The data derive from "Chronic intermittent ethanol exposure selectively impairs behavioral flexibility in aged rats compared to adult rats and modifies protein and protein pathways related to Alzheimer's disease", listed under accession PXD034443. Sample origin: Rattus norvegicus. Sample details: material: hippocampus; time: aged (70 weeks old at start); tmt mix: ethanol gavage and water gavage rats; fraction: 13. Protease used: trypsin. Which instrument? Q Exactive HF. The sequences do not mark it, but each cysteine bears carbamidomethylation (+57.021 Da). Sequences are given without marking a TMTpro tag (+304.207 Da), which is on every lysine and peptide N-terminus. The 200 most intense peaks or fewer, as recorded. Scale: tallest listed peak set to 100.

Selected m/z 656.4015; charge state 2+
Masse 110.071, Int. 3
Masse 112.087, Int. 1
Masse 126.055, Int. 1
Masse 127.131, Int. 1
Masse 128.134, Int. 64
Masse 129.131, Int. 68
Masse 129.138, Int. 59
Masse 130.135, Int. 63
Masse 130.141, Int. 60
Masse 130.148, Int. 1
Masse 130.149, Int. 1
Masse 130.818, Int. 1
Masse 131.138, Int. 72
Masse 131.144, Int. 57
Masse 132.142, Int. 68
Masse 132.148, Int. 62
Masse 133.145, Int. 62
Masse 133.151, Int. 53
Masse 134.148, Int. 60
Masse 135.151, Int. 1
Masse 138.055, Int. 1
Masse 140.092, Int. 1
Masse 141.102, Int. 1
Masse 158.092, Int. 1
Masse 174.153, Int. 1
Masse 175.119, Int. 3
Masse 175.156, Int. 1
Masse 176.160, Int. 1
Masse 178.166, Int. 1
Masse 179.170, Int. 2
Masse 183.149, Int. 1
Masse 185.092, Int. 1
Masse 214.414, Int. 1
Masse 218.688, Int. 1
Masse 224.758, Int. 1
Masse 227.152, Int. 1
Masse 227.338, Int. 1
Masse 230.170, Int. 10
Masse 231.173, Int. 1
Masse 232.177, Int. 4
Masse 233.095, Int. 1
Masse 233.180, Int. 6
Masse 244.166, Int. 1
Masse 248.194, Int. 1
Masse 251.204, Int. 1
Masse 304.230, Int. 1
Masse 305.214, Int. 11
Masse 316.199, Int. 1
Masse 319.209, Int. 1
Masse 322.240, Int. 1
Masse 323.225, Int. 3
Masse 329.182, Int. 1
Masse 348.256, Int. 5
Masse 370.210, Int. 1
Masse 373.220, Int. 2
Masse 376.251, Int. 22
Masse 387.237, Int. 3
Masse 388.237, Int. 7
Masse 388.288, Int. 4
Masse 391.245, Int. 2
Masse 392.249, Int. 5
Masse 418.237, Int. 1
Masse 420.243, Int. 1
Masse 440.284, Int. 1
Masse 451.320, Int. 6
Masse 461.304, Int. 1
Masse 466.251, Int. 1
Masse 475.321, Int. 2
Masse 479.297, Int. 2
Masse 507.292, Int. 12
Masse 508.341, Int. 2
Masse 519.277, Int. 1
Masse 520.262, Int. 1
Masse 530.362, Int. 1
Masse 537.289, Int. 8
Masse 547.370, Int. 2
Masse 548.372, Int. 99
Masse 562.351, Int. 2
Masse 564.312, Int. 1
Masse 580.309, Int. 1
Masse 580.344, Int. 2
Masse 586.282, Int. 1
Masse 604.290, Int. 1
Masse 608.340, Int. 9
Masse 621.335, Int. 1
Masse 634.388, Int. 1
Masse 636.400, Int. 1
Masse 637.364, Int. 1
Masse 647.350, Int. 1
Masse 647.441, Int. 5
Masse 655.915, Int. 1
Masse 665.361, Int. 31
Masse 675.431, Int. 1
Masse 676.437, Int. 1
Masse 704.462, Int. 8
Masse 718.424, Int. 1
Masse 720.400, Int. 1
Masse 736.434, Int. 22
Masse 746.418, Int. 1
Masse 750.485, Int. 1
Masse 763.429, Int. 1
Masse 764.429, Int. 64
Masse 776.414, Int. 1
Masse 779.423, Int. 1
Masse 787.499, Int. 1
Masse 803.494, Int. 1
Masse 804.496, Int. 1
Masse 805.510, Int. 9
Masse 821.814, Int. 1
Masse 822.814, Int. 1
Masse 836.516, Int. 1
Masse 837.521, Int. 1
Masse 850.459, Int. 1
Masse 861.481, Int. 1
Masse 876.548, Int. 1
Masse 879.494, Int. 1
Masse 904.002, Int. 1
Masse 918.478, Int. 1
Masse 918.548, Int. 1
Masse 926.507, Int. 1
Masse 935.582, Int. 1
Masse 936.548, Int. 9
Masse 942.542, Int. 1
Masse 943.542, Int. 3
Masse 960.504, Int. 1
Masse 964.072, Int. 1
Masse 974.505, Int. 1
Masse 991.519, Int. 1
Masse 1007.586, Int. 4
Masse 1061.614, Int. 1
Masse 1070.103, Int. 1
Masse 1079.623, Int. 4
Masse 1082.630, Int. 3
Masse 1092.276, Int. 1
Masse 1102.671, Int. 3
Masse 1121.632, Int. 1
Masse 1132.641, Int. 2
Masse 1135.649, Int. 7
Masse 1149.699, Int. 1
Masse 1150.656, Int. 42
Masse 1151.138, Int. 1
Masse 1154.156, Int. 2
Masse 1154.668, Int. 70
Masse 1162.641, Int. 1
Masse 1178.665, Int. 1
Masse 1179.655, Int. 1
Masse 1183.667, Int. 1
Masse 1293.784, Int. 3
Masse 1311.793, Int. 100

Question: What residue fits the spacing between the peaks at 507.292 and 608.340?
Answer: Taking the difference yields 101.048, in agreement with threonine (T), residue mass 101.048.

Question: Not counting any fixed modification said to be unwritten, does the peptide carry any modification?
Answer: No modification to report.

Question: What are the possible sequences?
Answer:
- AMTGVPK - secure, 99%

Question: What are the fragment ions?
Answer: tag reporter = 127.131, tag reporter = 128.134, tag reporter = 129.131, tag reporter = 129.138, tag reporter = 130.135, tag reporter = 130.141, tag reporter = 130.148, tag reporter = 131.138, tag reporter = 131.144, tag reporter = 132.142, tag reporter = 132.148, tag reporter = 133.145, tag reporter = 133.151, tag reporter = 134.148, tag reporter = 135.151, int(MT) = 233.095, cleaved tag = 305.214, a1 = 348.256, b1 = 376.251, y1 = 451.320, a2 = 479.297, b2 = 507.292, y2-H2O = 530.362, y2 = 548.372, a3 = 580.344, b3 = 608.340, a4 = 637.364, b4-H2O = 647.350, y3 = 647.441, b4 = 665.361, y4 = 704.462, a5 = 736.434, b5-H2O = 746.418, b5 = 764.429, y5-H2O = 787.499, y5 = 805.510, b6 = 861.481, y6-H2O = 918.548, y6 = 936.548, parent = 1311.793

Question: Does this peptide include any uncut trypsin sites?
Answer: Zero.